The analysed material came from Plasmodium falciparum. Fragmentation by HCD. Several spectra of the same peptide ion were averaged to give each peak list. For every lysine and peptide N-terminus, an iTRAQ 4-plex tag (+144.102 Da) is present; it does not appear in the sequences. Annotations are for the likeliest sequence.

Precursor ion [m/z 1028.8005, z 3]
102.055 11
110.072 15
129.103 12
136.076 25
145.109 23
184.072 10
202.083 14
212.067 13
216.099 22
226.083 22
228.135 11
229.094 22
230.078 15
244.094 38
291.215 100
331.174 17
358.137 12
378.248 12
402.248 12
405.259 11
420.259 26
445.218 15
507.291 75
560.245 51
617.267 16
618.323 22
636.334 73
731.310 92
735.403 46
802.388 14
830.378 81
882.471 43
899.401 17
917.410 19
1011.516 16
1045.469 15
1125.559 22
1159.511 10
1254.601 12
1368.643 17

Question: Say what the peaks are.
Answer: 291.215 (y1), 420.259 (y2), 507.291 (y3), 636.334 (y4), 735.403 (y5), 882.471 (y6), 1011.516 (y7), 1125.559 (y8), 1254.601 (y9), 1368.643 (y10), 331.174 (b2), 445.218 (b3), 560.245 (b4), 617.267 (b5), 731.310 (b6), 830.378 (b7), 917.410 (b8), 1045.469 (b9), 1159.511 (b10), 402.248 (y2-H2O), 618.323 (y4-H2O), 899.401 (b8-H2O), 802.388 (a7), 184.072 (int(NS-H2O)), 202.083 (int(NS)), 216.099 (int(SQ)), 226.083 (int(NE-H2O)), 228.135 (int(LN)), 229.094 (int(NN)), 230.078 (int(DN)), 244.094 (int(NE)), 358.137 (int(NNE)), 102.055 (immonium E), 145.109 (intact tag)

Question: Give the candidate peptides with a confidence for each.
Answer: ADNDGNVSQNSNNELNENEFVESEK
Reliability: 99%

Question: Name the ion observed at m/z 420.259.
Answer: mz=420.259; ion=y2; description=the last 2 residues (EK), charge 1+

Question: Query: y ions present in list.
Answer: y1, y2, y3, y4, y5, y6, y7, y8, y9 and y10.

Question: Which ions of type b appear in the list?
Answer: b2, b3, b4, b5, b6, b7, b8, b9 and b10.